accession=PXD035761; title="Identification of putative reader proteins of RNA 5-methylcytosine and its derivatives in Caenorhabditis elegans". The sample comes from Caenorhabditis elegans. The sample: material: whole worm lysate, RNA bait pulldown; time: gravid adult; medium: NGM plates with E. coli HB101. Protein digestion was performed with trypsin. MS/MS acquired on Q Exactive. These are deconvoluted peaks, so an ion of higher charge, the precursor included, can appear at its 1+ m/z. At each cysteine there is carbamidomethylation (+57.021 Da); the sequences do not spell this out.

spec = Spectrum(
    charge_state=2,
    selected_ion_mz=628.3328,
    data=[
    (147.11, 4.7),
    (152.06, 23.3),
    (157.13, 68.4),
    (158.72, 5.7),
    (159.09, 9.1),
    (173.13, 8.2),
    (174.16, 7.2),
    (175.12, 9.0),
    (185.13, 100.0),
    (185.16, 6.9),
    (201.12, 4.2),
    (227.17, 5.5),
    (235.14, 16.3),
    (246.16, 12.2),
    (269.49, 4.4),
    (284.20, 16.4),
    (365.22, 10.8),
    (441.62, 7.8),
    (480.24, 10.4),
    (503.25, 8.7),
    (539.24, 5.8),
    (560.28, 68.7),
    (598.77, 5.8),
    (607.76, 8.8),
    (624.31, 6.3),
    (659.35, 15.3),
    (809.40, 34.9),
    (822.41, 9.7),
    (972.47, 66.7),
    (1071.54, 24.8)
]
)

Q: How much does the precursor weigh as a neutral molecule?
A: By the relation M = (m/z − 1.00728) × 2, M is 1254.651 Da.

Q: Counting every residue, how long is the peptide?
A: 11 residues in total.

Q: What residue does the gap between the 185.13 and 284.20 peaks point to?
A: The gap is 99.07, which matches valine (V), residue mass 99.07.

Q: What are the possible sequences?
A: ALVYDTIDFAK
Estimated probability: 0.99

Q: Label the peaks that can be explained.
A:
| m/z | ion |
|---|---|
| 147.11 | y1 |
| 157.13 | a2 |
| 185.13 | b2 |
| 201.12 | y2-NH3 |
| 284.20 | b3 |
| 365.22 | y3 |
| 480.24 | y4 |
| 809.40 | y7 |
| 972.47 | y8 |
| 1071.54 | y9 |

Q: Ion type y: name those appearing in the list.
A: y1, y3, y4, y7, y8 and y9.